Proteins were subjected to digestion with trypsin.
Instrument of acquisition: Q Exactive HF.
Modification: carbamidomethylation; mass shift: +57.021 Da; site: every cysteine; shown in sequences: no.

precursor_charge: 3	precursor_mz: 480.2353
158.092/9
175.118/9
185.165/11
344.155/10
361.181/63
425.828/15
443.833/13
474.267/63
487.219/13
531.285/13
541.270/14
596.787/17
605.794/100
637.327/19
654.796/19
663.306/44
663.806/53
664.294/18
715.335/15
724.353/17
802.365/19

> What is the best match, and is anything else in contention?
{"IDTRNDSYLGRE": 0.99}

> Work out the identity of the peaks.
{"361.18": "y(3)", "474.27": "y(4)", "637.33": "y(5)", "724.35": "y(6)", "605.79": "y(10)++", "663.31": "y(11)++", "715.34": "b(6)", "802.37": "b(7)", "344.16": "y(3)-NH3", "596.79": "y(10)-H2O++", "654.80": "y(11)-NH3++", "663.81": "y(11)++ isotope"}

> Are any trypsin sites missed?
2, namely after R4 and R11.